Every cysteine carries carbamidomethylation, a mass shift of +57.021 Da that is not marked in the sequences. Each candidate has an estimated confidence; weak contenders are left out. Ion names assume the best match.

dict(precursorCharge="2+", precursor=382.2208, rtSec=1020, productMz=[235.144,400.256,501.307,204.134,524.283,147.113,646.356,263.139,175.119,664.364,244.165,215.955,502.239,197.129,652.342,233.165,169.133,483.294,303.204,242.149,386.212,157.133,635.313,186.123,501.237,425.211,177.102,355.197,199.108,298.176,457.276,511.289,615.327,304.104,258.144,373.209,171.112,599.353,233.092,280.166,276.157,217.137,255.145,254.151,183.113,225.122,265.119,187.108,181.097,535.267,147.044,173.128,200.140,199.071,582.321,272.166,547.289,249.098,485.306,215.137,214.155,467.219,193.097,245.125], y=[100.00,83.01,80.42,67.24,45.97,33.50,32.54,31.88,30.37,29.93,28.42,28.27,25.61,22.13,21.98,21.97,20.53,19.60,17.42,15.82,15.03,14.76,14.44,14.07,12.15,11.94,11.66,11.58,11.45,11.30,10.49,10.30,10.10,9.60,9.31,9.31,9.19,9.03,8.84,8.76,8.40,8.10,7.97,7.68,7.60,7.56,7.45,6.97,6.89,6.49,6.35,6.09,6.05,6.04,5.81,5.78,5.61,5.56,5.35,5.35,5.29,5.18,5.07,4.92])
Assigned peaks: {"147.113": "y1", "169.133": "internal-PV-28", "171.112": "internal-TP-28", "181.097": "internal-TP-18", "186.123": "y2-18", "187.108": "y2-17", "197.129": "internal-PV", "199.108": "internal-TP", "204.134": "y2", "235.144": "a2", "242.149": "y5-18^2", "245.125": "b2-18", "254.151": "internal-PVG", "263.139": "b2", "265.119": "internal-YT", "280.166": "internal-TPV-18", "298.176": "internal-TPV", "303.204": "y3", "355.197": "internal-TPVG", "400.256": "y4", "483.294": "y5-18", "501.307": "y5", "646.356": "y6-18", "664.364": "y6"}
Proposed sequence: VYTPVGK
Posterior probability: 99%
Theoretical neutral mass: 762.4276 Da
Error: -0.7 ppm
Matched intensity: 58%
Protein: Aminopeptidase (NPEPPS, E1BP91)
Position in protein: 270-276
Species: Bos taurus
Measured neutral mass: 762.427 Da
Residues the ladder does not order: none

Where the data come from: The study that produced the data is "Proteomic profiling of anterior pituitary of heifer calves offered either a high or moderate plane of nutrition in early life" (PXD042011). The biological material was derived from Bos taurus. Experimental condition: material: anterior pituitary; time: 21 weeks of age. Peptides were produced with trypsin as the protease. Fragmentation was carried out by HCD, with Q Exactive HF as the instrument.